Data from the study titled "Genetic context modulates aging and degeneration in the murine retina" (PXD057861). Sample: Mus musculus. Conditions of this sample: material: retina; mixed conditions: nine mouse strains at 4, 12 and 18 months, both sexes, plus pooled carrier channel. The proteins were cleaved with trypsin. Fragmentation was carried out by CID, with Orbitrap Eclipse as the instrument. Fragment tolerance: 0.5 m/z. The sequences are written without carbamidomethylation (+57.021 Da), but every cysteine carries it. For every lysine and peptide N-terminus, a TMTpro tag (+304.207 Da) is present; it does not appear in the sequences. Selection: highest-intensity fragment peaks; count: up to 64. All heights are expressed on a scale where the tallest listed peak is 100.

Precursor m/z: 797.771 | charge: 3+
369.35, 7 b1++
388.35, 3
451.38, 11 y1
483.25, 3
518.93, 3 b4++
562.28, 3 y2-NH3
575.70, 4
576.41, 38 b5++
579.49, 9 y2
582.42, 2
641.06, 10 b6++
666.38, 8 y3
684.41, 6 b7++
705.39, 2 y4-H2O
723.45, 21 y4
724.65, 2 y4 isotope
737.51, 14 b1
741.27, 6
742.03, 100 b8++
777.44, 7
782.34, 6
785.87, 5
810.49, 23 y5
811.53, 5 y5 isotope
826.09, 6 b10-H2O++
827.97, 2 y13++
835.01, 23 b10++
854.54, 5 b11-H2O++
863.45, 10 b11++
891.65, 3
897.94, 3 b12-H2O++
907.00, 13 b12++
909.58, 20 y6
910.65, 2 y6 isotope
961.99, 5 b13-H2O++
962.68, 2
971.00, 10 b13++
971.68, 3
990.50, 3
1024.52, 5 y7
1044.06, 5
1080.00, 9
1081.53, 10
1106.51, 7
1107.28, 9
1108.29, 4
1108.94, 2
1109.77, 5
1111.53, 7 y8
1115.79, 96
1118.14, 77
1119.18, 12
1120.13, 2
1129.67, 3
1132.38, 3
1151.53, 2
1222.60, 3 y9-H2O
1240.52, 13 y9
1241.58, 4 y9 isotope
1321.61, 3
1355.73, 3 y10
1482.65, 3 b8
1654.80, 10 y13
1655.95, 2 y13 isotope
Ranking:
1) KPMADESDVSGSQK (0.99)
Formula: C83[13C]21H174N20[15N]6O34S
Theoretical neutral mass: 2390.2933 Da
Bonds covered: 11 of 13
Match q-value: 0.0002
Source protein: Short-wave-sensitive opsin 1 (Opn1sw, P51491)
Position in protein: 319-332
Organism: Mus musculus